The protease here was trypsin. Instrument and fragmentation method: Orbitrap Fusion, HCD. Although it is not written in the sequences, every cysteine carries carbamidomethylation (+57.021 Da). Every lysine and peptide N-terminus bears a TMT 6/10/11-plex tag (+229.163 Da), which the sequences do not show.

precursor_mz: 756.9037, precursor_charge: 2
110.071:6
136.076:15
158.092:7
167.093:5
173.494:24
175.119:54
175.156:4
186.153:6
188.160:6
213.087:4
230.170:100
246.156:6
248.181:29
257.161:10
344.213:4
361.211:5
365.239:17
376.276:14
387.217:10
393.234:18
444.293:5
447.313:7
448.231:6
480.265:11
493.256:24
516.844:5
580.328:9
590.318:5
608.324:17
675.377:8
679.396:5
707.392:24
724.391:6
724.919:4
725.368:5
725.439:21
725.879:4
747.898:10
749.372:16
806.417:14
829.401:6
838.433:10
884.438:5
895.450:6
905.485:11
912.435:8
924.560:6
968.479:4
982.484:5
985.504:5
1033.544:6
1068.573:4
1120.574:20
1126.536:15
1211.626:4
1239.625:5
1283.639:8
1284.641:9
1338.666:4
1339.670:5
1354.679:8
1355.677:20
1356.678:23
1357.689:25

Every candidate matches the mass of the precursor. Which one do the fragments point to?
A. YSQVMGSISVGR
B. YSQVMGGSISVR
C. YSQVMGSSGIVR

It is C, YSQVMGSSGIVR. How many b and y ions match? 13 for A, 13 for B and 16 for C.

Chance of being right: 0.99
Interpreted peaks: 136.076 immonium Y, 158.092 y1-NH3, 175.119 y1, 230.170 intact tag, 257.161 y2-NH3, 365.239 a1, 393.234 b1, 444.293 y4, 480.265 b2, 580.328 a3, 590.318 b3-H2O, 608.324 b3, 675.377 y7, 679.396 a4, 707.392 b4, 747.898 precursor-H2O^2, 806.417 y8, 838.433 b5, 895.450 b6, 905.485 y9, 982.484 b7, 1033.544 y10, 1120.574 y11, 1126.536 b9, 1211.626 a10, 1239.625 b10